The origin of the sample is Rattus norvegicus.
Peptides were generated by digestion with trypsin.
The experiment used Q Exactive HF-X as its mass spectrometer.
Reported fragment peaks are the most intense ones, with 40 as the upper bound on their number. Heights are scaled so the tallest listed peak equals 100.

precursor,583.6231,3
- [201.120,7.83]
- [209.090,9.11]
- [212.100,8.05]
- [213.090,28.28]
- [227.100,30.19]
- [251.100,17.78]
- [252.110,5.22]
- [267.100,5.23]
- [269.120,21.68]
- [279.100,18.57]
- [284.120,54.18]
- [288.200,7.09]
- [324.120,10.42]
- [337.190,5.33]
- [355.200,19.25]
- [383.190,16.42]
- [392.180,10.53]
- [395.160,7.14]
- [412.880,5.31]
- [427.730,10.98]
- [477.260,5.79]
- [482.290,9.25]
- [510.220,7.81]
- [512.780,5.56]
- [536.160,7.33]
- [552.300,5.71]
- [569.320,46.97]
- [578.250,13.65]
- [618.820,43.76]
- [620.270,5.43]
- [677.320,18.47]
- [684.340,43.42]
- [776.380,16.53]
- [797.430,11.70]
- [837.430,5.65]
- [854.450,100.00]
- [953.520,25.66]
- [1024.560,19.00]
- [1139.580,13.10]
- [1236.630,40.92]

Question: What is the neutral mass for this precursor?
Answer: Result 1747.847 Da; calc: (m/z − 1.00728) × 3.

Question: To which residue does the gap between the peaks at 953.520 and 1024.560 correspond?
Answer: The gap equals 71.040 and corresponds to alanine (A), which has a residue mass of 71.037.

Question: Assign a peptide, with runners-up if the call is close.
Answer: GTQPEPDAVGLDSGHIR
Certainty: 0.99

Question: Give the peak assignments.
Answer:
b_3-H2O: 269.120
y_2: 288.200
int(PDAV): 383.190
y_8^2: 427.730
y_9^2: 477.260
y_4: 482.290
int(PEPDA): 510.220
y_10^2: 512.780
y_5: 569.320
y_12^2: 618.820
y_6: 684.340
y_7: 797.430
y_8-NH3: 837.430
y_8: 854.450
y_9: 953.520
y_10: 1024.560
y_11: 1139.580
y_12: 1236.630

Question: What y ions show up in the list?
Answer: y2, y4, y5, y6, y7, y8, y9, y10, y11 and y12.

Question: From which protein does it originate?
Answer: Thiosulfate sulfurtransferase (Tst, P24329), residues 190 to 206.

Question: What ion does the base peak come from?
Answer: You are looking at y_8 at m/z 854.450, which corresponds to the last 8 residues (GLDSGHIR), charge 1+.

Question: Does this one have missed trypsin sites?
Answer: None present.